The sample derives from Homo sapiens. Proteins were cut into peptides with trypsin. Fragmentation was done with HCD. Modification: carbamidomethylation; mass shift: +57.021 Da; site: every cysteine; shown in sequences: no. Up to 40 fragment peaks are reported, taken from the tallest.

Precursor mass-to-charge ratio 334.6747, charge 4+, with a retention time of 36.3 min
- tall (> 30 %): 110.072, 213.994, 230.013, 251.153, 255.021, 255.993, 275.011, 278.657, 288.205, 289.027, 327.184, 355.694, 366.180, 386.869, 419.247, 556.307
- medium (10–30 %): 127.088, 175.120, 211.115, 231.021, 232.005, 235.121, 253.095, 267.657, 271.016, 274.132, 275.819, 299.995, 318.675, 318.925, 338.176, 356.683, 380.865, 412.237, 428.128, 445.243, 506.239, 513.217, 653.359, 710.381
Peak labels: 175.120 = y1+; 288.205 = y2+; 419.247 = y3+; 556.307 = y4+; 278.657 = y4++; 653.359 = y5+; 327.184 = y5++; 710.381 = y6+; 355.694 = y6++; 412.237 = y7++; 251.153 = b2+; 366.180 = b3+; 513.217 = b4+; 318.675 = p-CH4SO++++; 235.121 = int. PH; 253.095 = int. HD; 110.072 = imm(H); 318.925 = p-CH4SO++++ isotope
Proposed peptide: LHDM[Oxidation]LGPHMLR [very high, 99%]
Formula: C57H94N18O15S2 | Monoisotopic mass: 1334.6587 Da | Precursor error: +8.2 ppm | Matched intensity: 53% | Cleavages seen: 9 of 10 | Source protein: Chromodomain-helicase-DNA-binding protein 4 (CHD4, Q14839) | Location: 946-956 | Taxon: Homo sapiens